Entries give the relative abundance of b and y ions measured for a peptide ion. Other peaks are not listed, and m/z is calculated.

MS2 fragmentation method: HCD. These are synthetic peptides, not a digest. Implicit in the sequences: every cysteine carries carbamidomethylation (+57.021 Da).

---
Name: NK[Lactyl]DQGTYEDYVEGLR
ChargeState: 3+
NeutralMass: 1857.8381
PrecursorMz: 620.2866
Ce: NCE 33
Mz: [175.119, 288.203, 315.166, 345.224, 430.193, 474.267, 558.252, 573.336, 615.273, 716.321, 736.399, 851.426, 980.468, 1123.454]
relInt: [100, 9, 34, 43, 10, 95, 11, 79, 48, 24, 38, 50, 24, 12]
ann: ["y1", "y2", "b2", "y3", "b3", "y4", "b4", "y5", "b5", "b6", "y6", "y7", "y8", "b9"]

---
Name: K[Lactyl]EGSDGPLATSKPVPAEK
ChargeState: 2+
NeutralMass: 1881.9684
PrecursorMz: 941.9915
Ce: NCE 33
Mz: [147.113, 276.155, 330.166, 347.193, 387.187, 444.245, 589.246, 640.366, 647.872, 777.412, 855.493, 856.405, 956.541, 1027.578, 1237.715, 1294.737, 1409.763, 1439.738, 1553.817]
relInt: [9, 12, 26, 7, 12, 100, 16, 41, 6, 11, 11, 9, 34, 22, 21, 41, 10, 10, 15]
ann: ["y1", "y2", "b2", "y3", "b3", "y4", "b5", "y6", "y13^2", "y16^2", "y8", "b8", "y9", "y10", "y12", "y13", "y14", "b14", "y16"]

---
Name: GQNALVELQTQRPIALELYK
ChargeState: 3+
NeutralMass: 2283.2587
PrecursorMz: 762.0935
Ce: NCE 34
Mz: [147.113, 186.087, 300.130, 310.176, 371.167, 423.260, 484.251, 552.303, 665.387, 666.388, 730.417, 736.424, 786.959, 851.480, 901.015, 946.561, 957.557, 993.075, 1050.097, 1331.768, 1459.827, 1701.953]
relInt: [55, 100, 32, 74, 24, 33, 8, 14, 5, 12, 8, 10, 36, 77, 73, 12, 46, 27, 26, 15, 10, 6]
ann: ["y1", "b2", "b3", "y2", "b4", "y3", "b5", "y4", "y5", "y11^2", "y12^2", "y6", "y13^2", "y14^2", "y15^2", "y8", "y16^2", "y17^2", "y18^2", "y11", "y12", "y14"]

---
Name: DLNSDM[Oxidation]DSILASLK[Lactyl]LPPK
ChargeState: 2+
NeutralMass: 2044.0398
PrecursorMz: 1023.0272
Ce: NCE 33
Mz: [147.113, 229.118, 244.166, 341.218, 343.161, 430.193, 454.302, 545.220, 654.419, 692.256, 767.503, 807.283, 854.535, 894.315, 925.572, 1007.399, 1038.656, 1120.483, 1151.740, 1238.772, 1353.799, 1500.834]
relInt: [7, 8, 20, 100, 6, 1, 10, 2, 4, 2, 3, 1, 9, 2, 14, 1, 15, 1, 5, 4, 4, 2]
ann: ["y1", "b2", "y2", "y3", "b3", "b4", "y4", "b5", "y5", "b6", "y6", "b7", "y7", "b8", "y8", "b9", "y9", "b10", "y10", "y11", "y12", "y13"]

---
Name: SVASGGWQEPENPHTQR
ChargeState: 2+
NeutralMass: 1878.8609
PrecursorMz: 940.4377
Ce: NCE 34
Mz: [175.119, 187.108, 258.145, 303.178, 345.177, 404.225, 489.741, 541.284, 638.337, 645.299, 711.331, 739.842, 752.380, 773.358, 847.388, 881.422, 902.400, 978.475, 1107.518, 1235.576, 1421.656, 1478.677, 1535.699, 1622.731, 1693.768]
relInt: [8, 14, 6, 7, 1, 11, 3, 5, 37, 1, 1, 1, 16, 3, 1, 4, 3, 100, 29, 21, 6, 6, 8, 6, 3]
ann: ["y1", "b2", "b3", "y2", "b4", "y3", "y8^2", "y4", "y5", "b7", "y11^2", "y12^2", "y6", "b8", "y15^2", "y7", "b9", "y8", "y9", "y10", "y11", "y12", "y13", "y14", "y15"]